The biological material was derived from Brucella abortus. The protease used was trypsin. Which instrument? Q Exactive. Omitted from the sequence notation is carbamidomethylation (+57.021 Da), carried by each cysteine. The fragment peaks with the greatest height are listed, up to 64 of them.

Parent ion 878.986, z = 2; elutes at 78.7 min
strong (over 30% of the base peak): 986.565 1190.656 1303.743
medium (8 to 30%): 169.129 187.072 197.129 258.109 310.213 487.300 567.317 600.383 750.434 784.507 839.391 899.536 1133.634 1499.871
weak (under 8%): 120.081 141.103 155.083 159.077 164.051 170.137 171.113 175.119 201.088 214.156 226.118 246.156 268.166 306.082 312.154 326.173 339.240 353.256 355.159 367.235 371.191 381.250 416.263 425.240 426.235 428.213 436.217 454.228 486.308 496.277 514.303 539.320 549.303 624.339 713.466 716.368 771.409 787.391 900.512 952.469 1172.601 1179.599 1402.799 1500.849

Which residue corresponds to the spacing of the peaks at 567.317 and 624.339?
Spacing 57.022 -> glycine (G), residue mass 57.021.

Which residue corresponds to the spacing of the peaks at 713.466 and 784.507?
That is a gap of 71.041, so it matches alanine (A) (residue mass 71.037).

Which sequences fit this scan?
GEAPVLGFSDALLAGLAR
Confidence: 99%

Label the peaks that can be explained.
imm(F) = 120.08 | a2 = 159.08 | int LG = 171.11 | y1 = 175.12 | b2 = 187.07 | int PV = 197.13 | int EA = 201.09 | y2 = 246.16 | b3 = 258.11 | int APV = 268.17 | int PVL = 310.21 | b4 = 355.16 | int PVLG = 367.24 | int APVL = 381.25 | y4 = 416.26 | a5 = 426.24 | b5-H2O = 436.22 | b5 = 454.23 | y5 = 487.30 | int PVLGF = 514.30 | a6 = 539.32 | b6-H2O = 549.30 | b6 = 567.32 | y6 = 600.38 | b7 = 624.34 | y7 = 713.47 | y15++ = 750.43 | b8 = 771.41 | y8 = 784.51 | y9 = 899.54 | y10 = 986.57 | y11 = 1133.63 | y12 = 1190.66 | y13 = 1303.74 | y14 = 1402.80 | y15 = 1499.87
Probably co-isolated: AADLGPIDYVVGPAIGGLIPSYETSR/3 at m/z 877.80, with b4 = 371.19 | b5 = 428.21 | y7 = 839.39 | y8 = 952.47 | y11 = 1179.60